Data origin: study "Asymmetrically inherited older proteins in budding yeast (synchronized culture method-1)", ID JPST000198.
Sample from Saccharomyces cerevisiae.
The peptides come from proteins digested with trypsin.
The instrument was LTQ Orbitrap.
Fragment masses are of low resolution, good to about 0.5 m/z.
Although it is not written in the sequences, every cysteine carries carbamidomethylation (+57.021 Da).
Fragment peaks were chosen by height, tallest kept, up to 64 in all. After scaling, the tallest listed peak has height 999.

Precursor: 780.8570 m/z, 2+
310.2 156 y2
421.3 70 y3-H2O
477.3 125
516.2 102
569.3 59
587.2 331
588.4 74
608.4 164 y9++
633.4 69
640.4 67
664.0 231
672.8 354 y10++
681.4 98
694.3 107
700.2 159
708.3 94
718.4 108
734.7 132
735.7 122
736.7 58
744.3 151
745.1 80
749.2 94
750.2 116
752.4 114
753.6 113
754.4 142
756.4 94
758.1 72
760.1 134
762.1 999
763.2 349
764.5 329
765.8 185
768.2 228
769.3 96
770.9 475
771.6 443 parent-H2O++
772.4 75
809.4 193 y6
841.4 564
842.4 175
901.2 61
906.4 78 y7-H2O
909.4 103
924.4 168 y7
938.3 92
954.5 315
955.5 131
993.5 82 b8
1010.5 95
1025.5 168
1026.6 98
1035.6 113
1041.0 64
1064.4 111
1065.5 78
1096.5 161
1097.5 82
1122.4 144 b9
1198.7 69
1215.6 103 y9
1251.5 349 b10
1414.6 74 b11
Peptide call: SEEYQDKLEEYK, probability 0.99
Elemental formula: C68H101N15O27; Theoretical neutral mass: 1559.6991 Da; Cleavages seen: 8 of 11; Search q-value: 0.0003; From protein: Putative ATP-dependent RNA helicase YLR419W (YLR419W, Q06698); Position in protein: 1250-1261; Precursor neutral mass: 1559.699 Da